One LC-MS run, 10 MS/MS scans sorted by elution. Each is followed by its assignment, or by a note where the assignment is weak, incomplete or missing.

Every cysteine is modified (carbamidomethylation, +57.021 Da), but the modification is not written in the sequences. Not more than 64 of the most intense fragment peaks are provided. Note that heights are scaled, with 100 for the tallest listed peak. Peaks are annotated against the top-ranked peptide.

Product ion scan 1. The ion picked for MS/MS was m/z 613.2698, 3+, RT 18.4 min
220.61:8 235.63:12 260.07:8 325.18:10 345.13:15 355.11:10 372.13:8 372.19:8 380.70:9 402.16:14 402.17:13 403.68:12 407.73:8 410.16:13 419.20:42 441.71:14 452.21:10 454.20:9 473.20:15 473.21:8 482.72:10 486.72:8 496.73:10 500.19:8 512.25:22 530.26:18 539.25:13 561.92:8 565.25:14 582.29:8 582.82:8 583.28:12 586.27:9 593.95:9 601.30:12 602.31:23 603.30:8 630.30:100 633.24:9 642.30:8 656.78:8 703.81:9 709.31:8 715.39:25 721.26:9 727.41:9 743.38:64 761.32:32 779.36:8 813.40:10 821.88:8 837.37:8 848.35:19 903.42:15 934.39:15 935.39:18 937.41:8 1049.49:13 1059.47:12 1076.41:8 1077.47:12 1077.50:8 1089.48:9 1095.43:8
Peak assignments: y4 = 372.19, b3-NH3 = 402.17, b3 = 419.20, b7++ = 452.21, b8-H2O++ = 486.72, y6-H2O = 512.25, y6 = 530.26, b9++ = 539.25, y7-H2O = 583.28, y7 = 601.30, a5 = 602.31, b5 = 630.30, a6 = 715.39, b6 = 743.38, y8 = 761.32, y9 = 848.35, b7 = 903.42, y10 = 935.39, a9 = 1049.49, b9-H2O = 1059.47, b9 = 1077.47, y11 = 1095.43
Proposed peptides:
* DRFPNLCSSCAGTGAN(-17.03)K (70%)
Measured neutral mass: 1836.788 Da

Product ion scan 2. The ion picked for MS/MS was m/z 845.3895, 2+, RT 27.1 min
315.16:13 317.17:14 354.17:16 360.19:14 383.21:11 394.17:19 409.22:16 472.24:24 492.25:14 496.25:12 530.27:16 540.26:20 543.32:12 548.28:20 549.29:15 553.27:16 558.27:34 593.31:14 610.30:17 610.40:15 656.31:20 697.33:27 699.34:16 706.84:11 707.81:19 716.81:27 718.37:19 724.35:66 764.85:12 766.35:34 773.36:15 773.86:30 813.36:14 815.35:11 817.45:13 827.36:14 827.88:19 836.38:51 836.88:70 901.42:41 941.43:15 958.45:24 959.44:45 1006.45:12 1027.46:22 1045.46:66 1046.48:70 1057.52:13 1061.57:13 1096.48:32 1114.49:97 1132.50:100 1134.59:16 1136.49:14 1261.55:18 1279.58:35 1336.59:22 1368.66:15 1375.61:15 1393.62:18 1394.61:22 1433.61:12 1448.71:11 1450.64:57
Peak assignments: no assignments
Proposed peptides: no reliable match
Measured neutral mass: 1688.764 Da

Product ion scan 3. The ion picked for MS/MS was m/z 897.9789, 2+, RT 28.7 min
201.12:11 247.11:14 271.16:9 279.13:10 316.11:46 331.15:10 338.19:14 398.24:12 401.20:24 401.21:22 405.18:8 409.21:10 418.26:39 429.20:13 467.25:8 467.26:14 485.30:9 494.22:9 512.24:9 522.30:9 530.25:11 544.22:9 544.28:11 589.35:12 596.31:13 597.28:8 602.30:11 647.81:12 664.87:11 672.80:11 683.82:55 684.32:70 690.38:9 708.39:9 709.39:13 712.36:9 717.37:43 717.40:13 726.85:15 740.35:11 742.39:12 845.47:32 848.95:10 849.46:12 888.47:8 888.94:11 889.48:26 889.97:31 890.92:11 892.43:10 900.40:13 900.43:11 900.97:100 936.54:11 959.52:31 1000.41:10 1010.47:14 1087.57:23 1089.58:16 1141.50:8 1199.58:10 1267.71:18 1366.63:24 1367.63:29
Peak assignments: y4 = 418.26, b4 = 467.25, y10++ = 544.28, y6-H2O = 602.30, y12++ = 664.87, b6-H2O = 690.38, b6 = 708.39, y7 = 717.37, y8 = 845.47, precursor-NH3++ = 889.48, precursor-NH3++ 13C = 889.97, y9 = 959.52, y10 = 1087.57
Proposed peptides:
* E(-18.01)LIEQLQNKPSDLGTK (20%)
* ELIE(-18.01)QLQNKPSDLGTK (20%)
Measured neutral mass: 1793.943 Da

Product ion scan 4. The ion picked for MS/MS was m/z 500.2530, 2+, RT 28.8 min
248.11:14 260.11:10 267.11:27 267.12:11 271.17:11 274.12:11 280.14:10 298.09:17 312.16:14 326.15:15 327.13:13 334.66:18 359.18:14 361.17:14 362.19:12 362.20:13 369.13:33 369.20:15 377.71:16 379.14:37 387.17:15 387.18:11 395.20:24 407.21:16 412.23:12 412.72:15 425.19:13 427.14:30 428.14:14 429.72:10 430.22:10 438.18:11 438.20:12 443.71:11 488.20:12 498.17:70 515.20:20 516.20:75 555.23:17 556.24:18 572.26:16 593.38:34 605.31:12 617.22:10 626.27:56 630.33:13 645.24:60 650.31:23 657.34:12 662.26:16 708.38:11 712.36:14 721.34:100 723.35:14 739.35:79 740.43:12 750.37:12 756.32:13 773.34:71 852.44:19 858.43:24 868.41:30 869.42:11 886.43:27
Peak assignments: y6++ = 387.17, y3 = 395.20, y7++ = 443.71, y4 = 555.23, b5 = 605.31, y5 = 626.27, y6-NH3 = 756.32, y6 = 773.34, y7-H2O = 868.41, y7 = 886.43
Proposed peptides:
* LIFACHE(-18.01)K (80%)
Measured neutral mass: 998.491 Da

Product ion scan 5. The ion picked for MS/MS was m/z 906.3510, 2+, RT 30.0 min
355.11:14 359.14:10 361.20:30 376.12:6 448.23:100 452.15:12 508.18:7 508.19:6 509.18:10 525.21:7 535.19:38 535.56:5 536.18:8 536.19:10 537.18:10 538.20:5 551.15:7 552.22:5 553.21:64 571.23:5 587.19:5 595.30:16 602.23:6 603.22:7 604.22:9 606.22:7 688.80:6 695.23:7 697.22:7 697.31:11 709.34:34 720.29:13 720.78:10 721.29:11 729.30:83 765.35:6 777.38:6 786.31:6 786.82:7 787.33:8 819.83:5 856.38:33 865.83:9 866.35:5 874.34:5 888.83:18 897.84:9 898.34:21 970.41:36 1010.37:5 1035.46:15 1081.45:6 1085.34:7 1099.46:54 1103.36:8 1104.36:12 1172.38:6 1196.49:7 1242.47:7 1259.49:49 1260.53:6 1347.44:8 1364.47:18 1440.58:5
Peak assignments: b3 = 355.11, internal PTC = 359.14, y2 = 361.20, y3 = 448.23, b4 = 452.15, b5-H2O = 535.19, b5-NH3 = 536.18, b5 = 553.21, y4 = 595.30, b6-H2O = 695.23, y5 = 709.34, y11-H2O++ = 720.29, y11-NH3++ = 720.78, y11++ = 729.30, y6 = 856.38, precursor-NH3++ = 897.84, y7 = 970.41, y8-CH4SO = 1035.46, y8-H2O = 1081.45, b9-H2O = 1085.34, y8 = 1099.46, b9 = 1103.36, y9-NH3 = 1242.47, y9 = 1259.49, b11-NH3 = 1347.44, b11 = 1364.47, y11-NH3 = 1440.58
Proposed peptides:
* CPN(-17.03)PTCENM(+15.99)NFSWR (70%)
Measured neutral mass: 1810.687 Da

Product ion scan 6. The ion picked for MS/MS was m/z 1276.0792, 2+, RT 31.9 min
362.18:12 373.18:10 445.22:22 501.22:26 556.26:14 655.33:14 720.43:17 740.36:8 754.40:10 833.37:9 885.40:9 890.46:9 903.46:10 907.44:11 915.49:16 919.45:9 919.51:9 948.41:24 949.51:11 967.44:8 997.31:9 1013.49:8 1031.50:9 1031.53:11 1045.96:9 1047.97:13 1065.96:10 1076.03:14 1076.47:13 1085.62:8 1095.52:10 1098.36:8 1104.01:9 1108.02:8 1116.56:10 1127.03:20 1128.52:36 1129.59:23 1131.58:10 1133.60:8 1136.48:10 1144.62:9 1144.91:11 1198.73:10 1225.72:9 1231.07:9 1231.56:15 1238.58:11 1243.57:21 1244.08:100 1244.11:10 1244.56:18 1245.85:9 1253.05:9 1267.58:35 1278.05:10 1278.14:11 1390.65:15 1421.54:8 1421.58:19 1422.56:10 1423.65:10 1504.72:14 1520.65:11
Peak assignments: no assignments
Proposed peptides: not identified
Measured neutral mass: 2550.144 Da

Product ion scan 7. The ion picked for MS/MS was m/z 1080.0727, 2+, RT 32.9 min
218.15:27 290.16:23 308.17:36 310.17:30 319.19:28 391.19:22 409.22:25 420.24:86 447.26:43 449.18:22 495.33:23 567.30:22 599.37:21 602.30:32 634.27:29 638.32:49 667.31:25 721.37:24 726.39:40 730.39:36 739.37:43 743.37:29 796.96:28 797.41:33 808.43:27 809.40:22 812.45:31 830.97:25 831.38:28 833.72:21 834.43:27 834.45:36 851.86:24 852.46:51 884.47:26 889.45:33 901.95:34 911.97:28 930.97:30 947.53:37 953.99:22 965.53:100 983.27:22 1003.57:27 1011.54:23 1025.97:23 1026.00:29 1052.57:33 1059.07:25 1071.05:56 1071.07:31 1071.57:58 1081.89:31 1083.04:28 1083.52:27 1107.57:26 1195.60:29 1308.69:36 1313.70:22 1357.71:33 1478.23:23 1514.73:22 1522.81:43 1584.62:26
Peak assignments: y2 = 218.15, b3-H2O = 290.16, b3 = 308.17, y3 = 319.19, b4 = 409.22, y4 = 420.24, b6 = 567.30, b7 = 638.32, b8-H2O = 721.37, b8 = 739.37, b9-H2O = 834.45, b9 = 852.46, b17-H2O++ = 911.97, b10-H2O = 947.53, b10 = 965.53, y19++ = 1011.54, b11 = 1052.57, precursor-H2O++ = 1071.07, precursor-NH3++ = 1071.57, y9 = 1107.57
Proposed peptides:
* HGLTTGATLISDQW(+31.99)LLTTAK (80%)
Measured neutral mass: 2158.131 Da

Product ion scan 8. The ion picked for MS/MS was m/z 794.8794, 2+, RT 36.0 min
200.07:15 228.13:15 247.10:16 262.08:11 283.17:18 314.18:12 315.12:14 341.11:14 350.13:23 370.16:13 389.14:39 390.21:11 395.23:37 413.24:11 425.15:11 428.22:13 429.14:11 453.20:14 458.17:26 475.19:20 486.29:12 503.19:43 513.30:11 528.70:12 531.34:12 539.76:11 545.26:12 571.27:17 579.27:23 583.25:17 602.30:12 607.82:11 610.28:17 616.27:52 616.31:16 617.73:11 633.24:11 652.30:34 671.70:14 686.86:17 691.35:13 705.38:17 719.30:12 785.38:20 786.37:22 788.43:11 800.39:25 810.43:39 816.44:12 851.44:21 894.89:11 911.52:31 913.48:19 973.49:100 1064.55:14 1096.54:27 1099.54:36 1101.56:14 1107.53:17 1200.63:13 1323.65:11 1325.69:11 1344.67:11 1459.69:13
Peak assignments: a2 = 247.10, b3 = 389.14, y3 = 395.23, b4 = 503.19, b5 = 616.27, y6-H2O = 705.38, precursor-NH3++ = 786.37, y7 = 810.43, y8 = 973.49, y10 = 1200.63
Proposed peptides:
* (-18.01)-EYNNIYSTNIFTK (40%)
Measured neutral mass: 1587.744 Da

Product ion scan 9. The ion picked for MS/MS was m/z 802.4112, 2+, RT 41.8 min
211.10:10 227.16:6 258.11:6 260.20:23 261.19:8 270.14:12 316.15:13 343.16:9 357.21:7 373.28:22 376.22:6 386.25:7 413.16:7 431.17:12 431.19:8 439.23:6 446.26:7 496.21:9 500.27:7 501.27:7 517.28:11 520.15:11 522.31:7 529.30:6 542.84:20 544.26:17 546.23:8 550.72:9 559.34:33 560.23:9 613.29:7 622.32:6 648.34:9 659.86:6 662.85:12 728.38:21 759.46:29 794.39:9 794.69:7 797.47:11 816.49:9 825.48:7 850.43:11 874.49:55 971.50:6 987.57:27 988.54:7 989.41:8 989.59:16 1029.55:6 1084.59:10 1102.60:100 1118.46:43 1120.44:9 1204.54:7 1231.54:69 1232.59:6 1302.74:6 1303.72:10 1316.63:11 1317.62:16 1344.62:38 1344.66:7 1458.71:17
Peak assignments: y2 = 260.20, y3 = 373.28, b4 = 520.15, y9++ = 542.84, b9-H2O++ = 550.72, y7-H2O = 797.47, b8 = 989.41, b9 = 1118.46, b10 = 1231.54, a11 = 1316.63, a11 13C = 1317.62, b11 = 1344.62
Proposed peptides:
* CFN(-17.03)DLRAEELLLK (40%)
Measured neutral mass: 1602.808 Da

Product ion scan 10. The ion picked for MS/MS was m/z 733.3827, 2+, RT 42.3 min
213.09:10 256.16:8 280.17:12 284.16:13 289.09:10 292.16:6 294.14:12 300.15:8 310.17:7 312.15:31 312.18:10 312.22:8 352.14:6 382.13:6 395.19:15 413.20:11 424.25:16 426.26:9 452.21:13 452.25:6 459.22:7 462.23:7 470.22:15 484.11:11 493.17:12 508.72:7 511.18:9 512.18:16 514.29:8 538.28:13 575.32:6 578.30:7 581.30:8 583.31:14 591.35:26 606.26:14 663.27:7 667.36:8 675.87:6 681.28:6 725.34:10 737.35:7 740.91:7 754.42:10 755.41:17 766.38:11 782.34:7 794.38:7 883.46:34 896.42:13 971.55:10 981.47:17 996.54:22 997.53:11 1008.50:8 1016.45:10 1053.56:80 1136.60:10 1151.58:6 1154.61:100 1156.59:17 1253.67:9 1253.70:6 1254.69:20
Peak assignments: b2 = 213.09, a3 = 284.16, b3-H2O = 294.14, b3 = 312.15, b4-H2O = 395.19, b4 = 413.20, b5-H2O = 452.21, b5 = 470.22, internal EYW(+31.99)-H2O = 493.17, internal EYW(+31.99) = 511.18, b6 = 583.31, y4 = 591.35, y11-NH3++ = 667.36, y11++ = 675.87, y5 = 754.42, y6 = 883.46, y7 = 996.54, y8 = 1053.56, y9-H2O = 1136.60, y9 = 1154.61, y10 = 1253.67
Proposed peptides:
* DPVTGIEYW(+31.99)IIK (85%)
Formula: C69H104N14O21
Explained intensity: 52%
Measured neutral mass: 1464.751 Da

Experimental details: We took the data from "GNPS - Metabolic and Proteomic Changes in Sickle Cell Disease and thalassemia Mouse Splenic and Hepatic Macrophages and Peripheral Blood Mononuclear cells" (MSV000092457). The sample was prepared from Mus musculus. Sample details: material: spleen macrophages; health: beta-thalassemia; genotype: Hbbth3/+ (heterozygous beta1/beta2 globin deletion). Proteolytic enzyme: trypsin. The mass spectrometer was timsTOF Pro 2.